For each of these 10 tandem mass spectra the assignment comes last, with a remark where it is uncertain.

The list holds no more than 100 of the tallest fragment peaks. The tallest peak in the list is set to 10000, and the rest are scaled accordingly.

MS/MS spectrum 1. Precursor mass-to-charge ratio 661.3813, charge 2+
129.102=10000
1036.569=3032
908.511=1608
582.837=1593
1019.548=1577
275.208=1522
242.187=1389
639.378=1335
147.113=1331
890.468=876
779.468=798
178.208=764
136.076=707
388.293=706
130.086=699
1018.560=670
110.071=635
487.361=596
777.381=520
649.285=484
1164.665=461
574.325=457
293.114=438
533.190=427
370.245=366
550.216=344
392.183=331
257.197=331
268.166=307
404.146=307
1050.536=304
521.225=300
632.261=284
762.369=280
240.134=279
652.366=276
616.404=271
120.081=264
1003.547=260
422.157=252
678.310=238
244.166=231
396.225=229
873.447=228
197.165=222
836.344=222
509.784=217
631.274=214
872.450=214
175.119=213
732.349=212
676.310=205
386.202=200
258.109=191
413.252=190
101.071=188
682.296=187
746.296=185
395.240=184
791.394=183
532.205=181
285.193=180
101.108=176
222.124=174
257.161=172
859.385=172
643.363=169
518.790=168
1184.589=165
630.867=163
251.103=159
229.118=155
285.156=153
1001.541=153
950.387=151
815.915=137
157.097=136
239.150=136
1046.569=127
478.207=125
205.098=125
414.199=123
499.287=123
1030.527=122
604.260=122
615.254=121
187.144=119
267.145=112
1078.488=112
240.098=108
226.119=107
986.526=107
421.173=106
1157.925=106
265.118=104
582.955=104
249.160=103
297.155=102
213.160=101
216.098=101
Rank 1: [Acetyl]-IKQEYEVLKK via the M+2 peak
Match confidence: probable
Cleavages seen: 9 of 9 | Precursor neutral mass: 1320.748 Da (M+2 peak)
Labelled peaks: 101.071 = imm. Q | 101.108 = imm. K | 129.102 = y1-H2O | 130.086 = y1-NH3 | 136.076 = imm. Y | 147.113 = y1 | 257.197 = y2-H2O | 275.208 = y2 | 386.202 = internal KQE | 388.293 = y3 | 392.183 = internal YEV | 404.146 = internal EYE-H2O | 421.173 = internal QEY | 422.157 = internal EYE | 487.361 = y4 | 509.784 = y8-H2O^2 | 518.790 = y8^2 | 521.225 = internal EYEV | 550.216 = internal QEYE | 574.325 = y9-NH3^2 | 582.837 = y9^2 | 616.404 = y5 | 779.468 = y6 | 908.511 = y7 | 1018.560 = y8-H2O | 1019.548 = y8-NH3 | 1036.569 = y8 | 1164.665 = y9

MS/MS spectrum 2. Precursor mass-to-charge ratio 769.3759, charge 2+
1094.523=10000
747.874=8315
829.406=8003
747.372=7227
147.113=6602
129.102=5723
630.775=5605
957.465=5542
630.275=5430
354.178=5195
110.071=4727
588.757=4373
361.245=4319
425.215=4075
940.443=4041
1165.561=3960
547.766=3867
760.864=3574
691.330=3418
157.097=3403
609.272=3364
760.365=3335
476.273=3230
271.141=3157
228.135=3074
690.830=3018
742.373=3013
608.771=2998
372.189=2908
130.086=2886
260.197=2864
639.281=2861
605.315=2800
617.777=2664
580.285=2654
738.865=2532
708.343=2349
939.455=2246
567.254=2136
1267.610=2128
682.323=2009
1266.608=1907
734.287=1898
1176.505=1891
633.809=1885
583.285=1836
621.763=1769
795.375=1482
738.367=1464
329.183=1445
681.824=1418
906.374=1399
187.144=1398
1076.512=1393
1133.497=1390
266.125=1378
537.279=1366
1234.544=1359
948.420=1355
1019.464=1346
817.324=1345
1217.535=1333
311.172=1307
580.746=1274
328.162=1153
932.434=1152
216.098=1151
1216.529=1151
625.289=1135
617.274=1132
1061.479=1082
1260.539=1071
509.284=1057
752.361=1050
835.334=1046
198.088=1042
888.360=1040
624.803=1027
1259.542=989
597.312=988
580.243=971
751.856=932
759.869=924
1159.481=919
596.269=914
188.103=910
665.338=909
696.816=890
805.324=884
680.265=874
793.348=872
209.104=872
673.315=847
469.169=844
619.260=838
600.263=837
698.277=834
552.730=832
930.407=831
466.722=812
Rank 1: unidentified
Precursor neutral mass: 1536.737 Da

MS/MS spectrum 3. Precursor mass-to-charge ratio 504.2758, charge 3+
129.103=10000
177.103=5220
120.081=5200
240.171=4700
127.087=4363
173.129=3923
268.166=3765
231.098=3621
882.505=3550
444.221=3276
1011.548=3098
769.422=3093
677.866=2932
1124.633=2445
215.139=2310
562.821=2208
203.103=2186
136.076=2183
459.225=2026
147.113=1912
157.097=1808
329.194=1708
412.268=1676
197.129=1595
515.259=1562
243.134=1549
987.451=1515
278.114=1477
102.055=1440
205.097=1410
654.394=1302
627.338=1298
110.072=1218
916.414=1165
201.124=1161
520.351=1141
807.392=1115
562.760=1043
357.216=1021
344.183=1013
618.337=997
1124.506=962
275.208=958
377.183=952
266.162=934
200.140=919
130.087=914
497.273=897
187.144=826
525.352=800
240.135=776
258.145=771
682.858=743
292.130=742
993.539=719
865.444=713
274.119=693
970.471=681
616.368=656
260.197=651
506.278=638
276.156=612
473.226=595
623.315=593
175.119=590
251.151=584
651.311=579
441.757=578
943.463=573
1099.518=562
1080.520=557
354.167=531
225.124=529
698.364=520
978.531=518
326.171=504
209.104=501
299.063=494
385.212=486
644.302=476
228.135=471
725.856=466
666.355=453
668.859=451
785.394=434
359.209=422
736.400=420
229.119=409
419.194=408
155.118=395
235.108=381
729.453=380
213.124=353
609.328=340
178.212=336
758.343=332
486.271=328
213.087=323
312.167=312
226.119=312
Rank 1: [Acetyl]-ITELELDEIHKK via the M+1 peak
Match confidence: probable
Cleavages seen: 11 of 11 | Precursor neutral mass: 1509.806 Da (M+1 peak)
Labelled peaks: 102.055 = imm. E | 110.072 = imm. H | 129.103 = y1-H2O | 130.087 = y1-NH3 | 147.113 = y1 | 275.208 = y2 | 326.171 = internal TEL-H2O | 344.183 = internal TEL | 385.212 = y6^2 | 412.268 = y3 | 441.757 = y7^2 | 473.226 = internal TELE | 497.273 = y8-H2O^2 | 506.278 = y8^2 | 525.352 = y4 | 562.821 = y9^2 | 618.337 = y10-H2O^2 | 627.338 = y10^2 | 654.394 = y5 | 668.859 = y11-H2O^2 | 677.866 = y11^2 | 769.422 = y6 | 882.505 = y7 | 993.539 = y8-H2O | 1011.548 = y8 | 1124.633 = y9

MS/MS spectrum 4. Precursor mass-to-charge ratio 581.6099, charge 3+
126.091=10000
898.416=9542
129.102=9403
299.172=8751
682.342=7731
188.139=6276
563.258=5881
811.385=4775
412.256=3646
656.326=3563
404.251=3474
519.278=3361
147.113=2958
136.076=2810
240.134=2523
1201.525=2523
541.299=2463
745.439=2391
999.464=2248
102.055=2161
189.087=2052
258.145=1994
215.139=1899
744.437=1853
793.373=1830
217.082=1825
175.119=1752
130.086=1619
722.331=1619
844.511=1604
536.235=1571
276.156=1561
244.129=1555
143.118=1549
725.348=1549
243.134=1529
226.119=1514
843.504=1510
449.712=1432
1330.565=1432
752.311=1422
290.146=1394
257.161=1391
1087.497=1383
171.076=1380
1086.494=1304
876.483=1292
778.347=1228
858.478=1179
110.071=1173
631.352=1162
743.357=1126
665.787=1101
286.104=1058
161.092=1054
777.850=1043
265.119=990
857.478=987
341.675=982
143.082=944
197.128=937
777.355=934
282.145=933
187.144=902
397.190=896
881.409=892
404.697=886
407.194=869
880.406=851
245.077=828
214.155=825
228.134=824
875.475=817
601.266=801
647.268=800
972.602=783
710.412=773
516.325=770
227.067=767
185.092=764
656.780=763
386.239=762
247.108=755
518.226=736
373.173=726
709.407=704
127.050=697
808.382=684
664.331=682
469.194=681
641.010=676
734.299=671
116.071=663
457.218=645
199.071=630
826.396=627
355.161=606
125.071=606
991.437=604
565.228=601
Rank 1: unassigned
Precursor neutral mass: 1741.808 Da

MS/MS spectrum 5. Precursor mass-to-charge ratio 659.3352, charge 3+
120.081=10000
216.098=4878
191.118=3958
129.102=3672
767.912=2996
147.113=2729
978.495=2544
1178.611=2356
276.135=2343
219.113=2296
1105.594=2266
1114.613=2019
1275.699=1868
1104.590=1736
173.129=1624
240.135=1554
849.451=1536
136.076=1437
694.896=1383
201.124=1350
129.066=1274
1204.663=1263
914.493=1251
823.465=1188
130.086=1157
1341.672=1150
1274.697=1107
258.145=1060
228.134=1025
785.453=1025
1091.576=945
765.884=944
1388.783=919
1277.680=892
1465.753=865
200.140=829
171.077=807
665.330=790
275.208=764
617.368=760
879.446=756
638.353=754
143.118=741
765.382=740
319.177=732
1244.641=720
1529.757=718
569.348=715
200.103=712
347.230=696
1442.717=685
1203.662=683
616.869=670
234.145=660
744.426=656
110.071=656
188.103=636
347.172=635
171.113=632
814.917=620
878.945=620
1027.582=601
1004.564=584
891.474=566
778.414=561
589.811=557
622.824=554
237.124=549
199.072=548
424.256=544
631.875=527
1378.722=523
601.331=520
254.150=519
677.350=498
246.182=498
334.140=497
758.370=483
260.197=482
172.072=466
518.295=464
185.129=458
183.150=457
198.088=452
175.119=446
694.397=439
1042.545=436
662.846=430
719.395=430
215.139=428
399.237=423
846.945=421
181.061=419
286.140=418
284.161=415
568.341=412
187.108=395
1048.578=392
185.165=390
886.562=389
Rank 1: FAGAVSTYSIEALM[Oxidation]QDKK via the M+1 peak
Match confidence: secure
Cleavages seen: 15 of 17 | Precursor neutral mass: 1974.984 Da (M+1 peak)
Labelled peaks: 120.081 = imm. F | 129.102 = y1-H2O | 130.086 = y1-NH3 | 136.076 = imm. Y | 147.113 = y1 | 187.108 = y3-NH3^2 | 191.118 = a2 | 200.103 = internal AGA | 219.113 = b2 | 228.134 = internal GAV | 240.135 = internal AVS-H2O | 258.145 = internal AVS | 275.208 = y2 | 276.135 = b3 | 319.177 = a4 | 347.172 = b4 | 518.295 = y4 | 589.811 = y10^2 | 601.331 = y5-CH4SO | 665.330 = y5 | 765.382 = y13^2 | 765.884 = y13^2 iso1 | 778.414 = y6 | 785.453 = y7-CH4SO | 814.917 = y14^2 | 846.945 = y16-CH4SO^2 | 849.451 = y7 | 878.945 = y16^2 | 879.446 = y16^2 iso1 | 914.493 = y8-CH4SO | 978.495 = y8 | 1027.582 = y9-CH4SO | 1091.576 = y9 | 1114.613 = y10-CH4SO | 1178.611 = y10 | 1277.680 = y11-CH4SO | 1341.672 = y11 | 1378.722 = y12-CH4SO | 1442.717 = y12 | 1465.753 = y13-CH4SO | 1529.757 = y13

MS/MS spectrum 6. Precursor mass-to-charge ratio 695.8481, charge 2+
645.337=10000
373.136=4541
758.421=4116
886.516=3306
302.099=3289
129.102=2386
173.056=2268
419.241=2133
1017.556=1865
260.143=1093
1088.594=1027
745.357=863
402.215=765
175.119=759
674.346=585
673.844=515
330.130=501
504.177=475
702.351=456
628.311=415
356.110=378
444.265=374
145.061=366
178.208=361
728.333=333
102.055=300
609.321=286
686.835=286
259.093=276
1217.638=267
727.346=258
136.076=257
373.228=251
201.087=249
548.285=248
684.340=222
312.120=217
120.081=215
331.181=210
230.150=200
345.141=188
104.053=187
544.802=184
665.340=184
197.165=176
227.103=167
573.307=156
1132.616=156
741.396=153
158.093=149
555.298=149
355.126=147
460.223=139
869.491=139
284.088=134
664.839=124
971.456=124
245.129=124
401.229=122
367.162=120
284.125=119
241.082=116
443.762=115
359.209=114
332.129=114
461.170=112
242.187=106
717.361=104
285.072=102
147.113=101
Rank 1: [Acetyl]-EEAMKIPEPFR via the M+2 peak
Match confidence: probable
Cleavages seen: 9 of 10 | Precursor neutral mass: 1389.682 Da (M+2 peak)
Labelled peaks: 102.055 = imm. E | 104.053 = imm. M | 120.081 = imm. F | 158.093 = y1-NH3 | 175.119 = y1 | 201.087 = internal EA | 227.103 = internal PE | 242.187 = internal KI | 245.129 = internal PF | 260.143 = internal MK | 331.181 = internal AMK | 332.129 = internal EAM | 373.228 = internal MKI | 401.229 = y3-H2O | 402.215 = y3-NH3 | 419.241 = y3 | 443.762 = y7^2 | 444.265 = internal AMKI | 460.223 = internal EAMK | 544.802 = y9^2 | 548.285 = y4 | 609.321 = y10^2 | 628.311 = y5-NH3 | 645.337 = y5 | 741.396 = y6-NH3 | 758.421 = y6 | 869.491 = y7-NH3 | 886.516 = y7 | 1017.556 = y8 | 1088.594 = y9 | 1217.638 = y10

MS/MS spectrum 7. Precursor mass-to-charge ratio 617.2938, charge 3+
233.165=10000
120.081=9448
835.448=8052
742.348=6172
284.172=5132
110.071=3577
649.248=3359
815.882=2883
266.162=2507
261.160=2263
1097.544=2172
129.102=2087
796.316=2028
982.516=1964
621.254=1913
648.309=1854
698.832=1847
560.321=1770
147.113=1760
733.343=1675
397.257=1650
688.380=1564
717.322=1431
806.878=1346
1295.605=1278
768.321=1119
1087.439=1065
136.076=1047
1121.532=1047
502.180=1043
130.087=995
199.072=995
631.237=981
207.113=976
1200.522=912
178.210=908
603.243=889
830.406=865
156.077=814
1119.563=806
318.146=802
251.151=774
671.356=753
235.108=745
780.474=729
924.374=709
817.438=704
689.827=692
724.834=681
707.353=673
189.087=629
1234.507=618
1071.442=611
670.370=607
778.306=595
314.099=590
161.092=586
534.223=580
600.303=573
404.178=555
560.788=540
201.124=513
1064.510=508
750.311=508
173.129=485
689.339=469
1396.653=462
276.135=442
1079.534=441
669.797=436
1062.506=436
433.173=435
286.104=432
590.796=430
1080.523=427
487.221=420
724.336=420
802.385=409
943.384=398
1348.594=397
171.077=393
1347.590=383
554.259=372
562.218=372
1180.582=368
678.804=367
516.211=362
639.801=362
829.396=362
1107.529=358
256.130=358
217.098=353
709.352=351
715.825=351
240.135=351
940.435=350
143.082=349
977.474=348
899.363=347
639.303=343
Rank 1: [Acetyl]-IFSTDM[Oxidation]DFFQYLHK
Match confidence: probable
Cleavages seen: 8 of 13 | Precursor neutral mass: 1848.860 Da
Labelled peaks: 110.071 = imm. H | 120.081 = imm. F | 129.102 = y1-H2O | 130.087 = y1-NH3 | 136.076 = imm. Y | 147.113 = y1 | 266.162 = y2-H2O | 284.172 = y2 | 397.257 = y3 | 560.321 = y4 | 671.356 = y5-NH3 | 688.380 = y5 | 835.448 = y6 | 982.516 = y7 | 1079.534 = y8-H2O | 1080.523 = y8-NH3 | 1097.544 = y8 | 1180.582 = y9-CH4SO | 1295.605 = y10-CH4SO | 1396.653 = y11-CH4SO

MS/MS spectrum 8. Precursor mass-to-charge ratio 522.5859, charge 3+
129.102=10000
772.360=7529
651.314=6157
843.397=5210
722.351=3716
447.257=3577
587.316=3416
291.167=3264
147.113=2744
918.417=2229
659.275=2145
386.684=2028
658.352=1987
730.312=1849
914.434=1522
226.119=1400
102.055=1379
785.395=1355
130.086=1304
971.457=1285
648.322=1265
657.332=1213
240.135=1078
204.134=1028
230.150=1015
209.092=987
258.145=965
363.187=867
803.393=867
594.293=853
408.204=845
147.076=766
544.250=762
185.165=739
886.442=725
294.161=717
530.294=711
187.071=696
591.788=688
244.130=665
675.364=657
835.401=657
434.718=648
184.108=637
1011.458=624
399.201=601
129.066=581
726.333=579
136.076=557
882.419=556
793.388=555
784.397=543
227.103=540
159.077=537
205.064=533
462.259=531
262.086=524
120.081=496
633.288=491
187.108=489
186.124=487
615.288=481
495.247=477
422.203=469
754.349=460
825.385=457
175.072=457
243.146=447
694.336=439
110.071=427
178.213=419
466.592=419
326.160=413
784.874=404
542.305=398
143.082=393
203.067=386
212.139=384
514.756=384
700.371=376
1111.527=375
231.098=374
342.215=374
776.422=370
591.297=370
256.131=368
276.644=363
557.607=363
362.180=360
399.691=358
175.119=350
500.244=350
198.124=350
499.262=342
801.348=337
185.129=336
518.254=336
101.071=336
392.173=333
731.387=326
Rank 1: INRASDDAAGM[Oxidation]GVSGK via the M+1 peak
Match confidence: secure
Cleavages seen: 11 of 15 | Precursor neutral mass: 1564.736 Da (M+1 peak)
Labelled peaks: 101.071 = internal AG-CO | 129.066 = internal AG | 129.102 = y1-H2O | 130.086 = y1-NH3 | 143.082 = internal AA | 147.113 = y1 | 159.077 = internal AS | 175.072 = internal SD-CO | 184.108 = b3-NH3^2 | 186.124 = y2-H2O | 187.071 = internal DA | 187.108 = y2-NH3 | 203.067 = internal SD | 204.134 = y2 | 205.064 = internal GM[Oxidation] | 226.119 = internal GVS-H2O | 244.130 = internal GVS | 262.086 = internal GM[Oxidation]G | 291.167 = y3 | 294.161 = y7-CH4SO^2 | 326.160 = y7^2 | 386.684 = b7^2 | 422.203 = b8^2 | 447.257 = y5 | 530.294 = y6-CH4SO | 542.305 = b5 | 587.316 = y7-CH4SO | 594.293 = y6 | 651.314 = y7 | 657.332 = b6 | 658.352 = y8-CH4SO | 694.336 = y15-CH4SO^2 | 722.351 = y8 | 726.333 = y15^2 | 754.349 = b7-H2O | 772.360 = b7 | 793.388 = y9 | 825.385 = b8-H2O | 843.397 = b8 | 886.442 = a9 | 914.434 = b9 | 971.457 = b10 | 1111.527 = b12-CH4SO

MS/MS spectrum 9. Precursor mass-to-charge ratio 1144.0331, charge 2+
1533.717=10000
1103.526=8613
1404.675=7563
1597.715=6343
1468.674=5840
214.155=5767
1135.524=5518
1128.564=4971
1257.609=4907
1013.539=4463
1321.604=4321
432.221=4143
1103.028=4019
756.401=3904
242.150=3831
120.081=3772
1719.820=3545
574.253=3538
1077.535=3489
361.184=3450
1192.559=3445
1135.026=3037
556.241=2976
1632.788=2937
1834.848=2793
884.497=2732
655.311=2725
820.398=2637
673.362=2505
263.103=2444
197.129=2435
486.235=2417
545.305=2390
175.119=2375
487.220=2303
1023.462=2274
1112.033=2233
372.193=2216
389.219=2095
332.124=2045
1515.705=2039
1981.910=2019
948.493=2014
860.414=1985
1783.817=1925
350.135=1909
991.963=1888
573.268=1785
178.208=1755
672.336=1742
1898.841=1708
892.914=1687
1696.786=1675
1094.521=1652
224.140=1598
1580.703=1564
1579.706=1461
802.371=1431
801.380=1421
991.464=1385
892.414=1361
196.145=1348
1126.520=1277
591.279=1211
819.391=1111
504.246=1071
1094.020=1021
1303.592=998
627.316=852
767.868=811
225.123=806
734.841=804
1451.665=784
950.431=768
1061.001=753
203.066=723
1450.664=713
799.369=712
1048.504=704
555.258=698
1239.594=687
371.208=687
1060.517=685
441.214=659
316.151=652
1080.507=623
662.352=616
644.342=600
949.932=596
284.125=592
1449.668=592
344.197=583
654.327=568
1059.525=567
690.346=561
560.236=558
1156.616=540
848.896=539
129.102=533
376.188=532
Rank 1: QLFDSVEFEDEKM[Oxidation]QLAGER
Match confidence: secure
Cleavages seen: 16 of 18 | Precursor neutral mass: 2286.052 Da
Labelled peaks: 120.081 = imm. F | 175.119 = y1 | 203.066 = internal DS | 214.155 = a2 | 224.140 = b2-H2O | 225.123 = b2-NH3 | 242.150 = b2 | 263.103 = internal FD | 316.151 = internal SVE | 332.124 = internal FDS-H2O | 350.135 = internal FDS | 361.184 = y3 | 371.208 = b3-H2O | 372.193 = b3-NH3 | 376.188 = internal LFD | 389.219 = b3 | 432.221 = y4 | 486.235 = b4-H2O | 487.220 = b4-NH3 | 504.246 = b4 | 545.305 = y5 | 573.268 = b5-H2O | 574.253 = b5-NH3 | 591.279 = b5 | 662.352 = a6 | 672.336 = b6-H2O | 673.362 = y6 | 690.346 = b6 | 734.841 = y12^2 | 756.401 = y7-CH4SO | 799.369 = y13^2 | 801.380 = b7-H2O | 802.371 = b7-H2O iso1 | 819.391 = b7 | 820.398 = y7 | 848.896 = y14^2 | 860.414 = y15-CH4SO^2 | 884.497 = y8-CH4SO | 892.414 = y15^2 | 892.914 = y15^2 iso1 | 948.493 = y8 | 949.932 = y16^2 | 950.431 = y16^2 iso1 | 991.464 = y17-CH4SO^2 | 991.963 = y17-CH4SO^2 iso1 | 1013.539 = y9-CH4SO | 1023.462 = y17^2 | 1059.525 = y9-H2O | 1060.517 = y9-NH3 | 1077.535 = y9 | 1112.033 = precursor-CH4SO^2 | 1128.564 = y10-CH4SO | 1135.026 = precursor-H2O^2 | 1135.524 = precursor-NH3^2 | 1192.559 = y10 | 1257.609 = y11-CH4SO | 1303.592 = y11-H2O | 1321.604 = y11 | 1404.675 = y12-CH4SO | 1468.674 = y12 | 1533.717 = y13-CH4SO | 1579.706 = y13-H2O | 1580.703 = y13-NH3 | 1597.715 = y13 | 1632.788 = y14-CH4SO | 1696.786 = y14 | 1719.820 = y15-CH4SO | 1783.817 = y15 | 1834.848 = y16-CH4SO | 1898.841 = y16 | 1981.910 = y17-CH4SO

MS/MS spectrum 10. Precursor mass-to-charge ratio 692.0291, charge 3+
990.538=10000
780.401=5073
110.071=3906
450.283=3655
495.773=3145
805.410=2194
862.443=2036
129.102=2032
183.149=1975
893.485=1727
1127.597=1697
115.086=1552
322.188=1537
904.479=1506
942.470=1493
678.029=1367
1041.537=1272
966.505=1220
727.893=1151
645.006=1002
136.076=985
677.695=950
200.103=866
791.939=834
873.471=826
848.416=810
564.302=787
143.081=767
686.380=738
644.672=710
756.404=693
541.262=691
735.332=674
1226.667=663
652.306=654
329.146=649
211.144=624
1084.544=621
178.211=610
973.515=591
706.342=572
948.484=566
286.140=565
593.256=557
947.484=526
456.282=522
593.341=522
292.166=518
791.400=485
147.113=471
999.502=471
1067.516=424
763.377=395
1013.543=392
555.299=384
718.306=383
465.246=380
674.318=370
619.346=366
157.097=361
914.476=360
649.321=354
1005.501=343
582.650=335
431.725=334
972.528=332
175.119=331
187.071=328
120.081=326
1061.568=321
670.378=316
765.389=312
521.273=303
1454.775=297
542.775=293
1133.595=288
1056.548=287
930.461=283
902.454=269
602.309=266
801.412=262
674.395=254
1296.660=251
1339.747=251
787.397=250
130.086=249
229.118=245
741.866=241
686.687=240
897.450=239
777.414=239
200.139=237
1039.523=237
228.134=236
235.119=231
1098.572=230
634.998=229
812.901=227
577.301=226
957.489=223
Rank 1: [Acetyl]-VGEYKDIVHPISQDFRK via the M+1 peak
Match confidence: secure
Cleavages seen: 12 of 16 | Precursor neutral mass: 2073.065 Da (M+1 peak)
Labelled peaks: 110.071 = imm. H | 120.081 = imm. F | 129.102 = y1-H2O | 130.086 = y1-NH3 | 136.076 = imm. Y | 147.113 = y1 | 183.149 = internal PI-CO | 187.071 = internal GE | 211.144 = internal PI | 229.118 = internal DI | 235.119 = internal HP | 292.166 = internal YK | 450.283 = y3 | 456.282 = internal KDIV | 465.246 = internal DIVH | 495.773 = y8^2 | 541.262 = internal PISQD | 555.299 = y9-H2O^2 | 564.302 = y9^2 | 582.650 = y14^3 | 644.672 = y16^3 | 645.006 = y16^3 iso1 | 670.378 = y11^2 | 727.893 = y12^2 | 763.377 = y6-NH3 | 780.401 = y6 | 791.939 = y13^2 | 873.471 = y14^2 | 893.485 = y7 | 957.489 = y16-H2O^2 | 966.505 = y16^2 | 972.528 = y8-H2O | 973.515 = y8-NH3 | 990.538 = y8 | 1127.597 = y9 | 1226.667 = y10 | 1339.747 = y11 | 1454.775 = y12

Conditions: Sample source (organism): Borreliella burgdorferi.